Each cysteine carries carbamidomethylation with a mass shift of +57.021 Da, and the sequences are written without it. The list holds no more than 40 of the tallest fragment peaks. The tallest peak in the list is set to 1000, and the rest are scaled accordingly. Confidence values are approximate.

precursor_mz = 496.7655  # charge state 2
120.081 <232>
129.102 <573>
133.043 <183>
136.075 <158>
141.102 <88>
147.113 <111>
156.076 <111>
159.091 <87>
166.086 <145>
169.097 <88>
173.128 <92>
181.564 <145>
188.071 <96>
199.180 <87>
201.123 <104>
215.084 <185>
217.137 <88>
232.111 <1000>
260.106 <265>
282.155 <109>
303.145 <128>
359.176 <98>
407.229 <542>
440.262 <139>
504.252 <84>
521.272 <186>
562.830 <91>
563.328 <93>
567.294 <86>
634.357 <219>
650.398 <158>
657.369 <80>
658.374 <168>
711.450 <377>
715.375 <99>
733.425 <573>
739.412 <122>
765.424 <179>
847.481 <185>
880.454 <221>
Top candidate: CVVINPYK [99%]
Elemental formula: C45H73N11O12S
Precursor error: +0.4 ppm
Intensity explained: 50%
Cleavages seen: 5 of 7
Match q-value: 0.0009
Order not fixed by the main ion series: C1-V2, P6-Y7
Labelled peaks: y1-H2O+ (129.102); a1+ (133.043); imm. Y (136.075); y1+ (147.113); a2+ (232.111); b2+ (260.106); b3+ (359.176); y3+ (407.229); y4+ (521.272); y5+ (634.357); y6+ (733.425)

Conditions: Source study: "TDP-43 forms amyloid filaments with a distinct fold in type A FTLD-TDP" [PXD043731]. organism=Homo sapiens. Protein cleavage by chymotrypsin. Fragmentation by HCD; spectra measured on Orbitrap Eclipse.